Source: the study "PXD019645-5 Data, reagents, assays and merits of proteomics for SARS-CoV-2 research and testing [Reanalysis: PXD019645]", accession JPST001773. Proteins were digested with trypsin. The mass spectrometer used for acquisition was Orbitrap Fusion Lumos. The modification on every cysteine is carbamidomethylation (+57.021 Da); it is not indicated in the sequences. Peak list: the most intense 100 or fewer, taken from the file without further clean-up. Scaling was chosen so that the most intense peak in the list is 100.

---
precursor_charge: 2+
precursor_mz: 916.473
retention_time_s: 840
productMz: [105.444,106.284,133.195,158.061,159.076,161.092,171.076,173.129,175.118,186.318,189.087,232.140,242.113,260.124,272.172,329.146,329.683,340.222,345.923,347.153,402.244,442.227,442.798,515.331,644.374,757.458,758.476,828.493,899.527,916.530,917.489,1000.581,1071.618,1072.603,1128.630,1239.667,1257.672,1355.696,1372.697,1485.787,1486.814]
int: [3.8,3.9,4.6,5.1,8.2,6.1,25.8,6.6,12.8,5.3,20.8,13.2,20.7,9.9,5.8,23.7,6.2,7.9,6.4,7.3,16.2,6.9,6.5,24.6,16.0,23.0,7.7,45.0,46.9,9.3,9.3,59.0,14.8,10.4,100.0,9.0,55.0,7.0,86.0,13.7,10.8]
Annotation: 1128.630 y12 | 1372.697 y14 | 1000.581 y10 | 1257.672 y13 | 899.527 y9 | 828.493 y8 | 171.076 b2-H2O | 515.331 y5 | 329.146 b4-H2O | 757.458 y7 | 189.087 b2 | 242.113 b3-H2O | 402.244 y4 | 644.374 y6 | 1071.618 y11 | 1485.787 y15 | 232.140 y2 | 175.118 y1 | 260.124 b3 | 1239.667 y13-H2O | 159.076 internal-SA | 347.153 b4 | 1355.696 y14-NH3 | 442.227 b5-H2O | 161.092 a2
Suggested sequence: TSASLDEGATAALELGLGR
How sure: 0.99
Mods: none
Monoisotopic mass: 1830.9323 Da
Backbone bonds with an ion: 16 of 18
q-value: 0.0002
Measured neutral mass: 1830.931 Da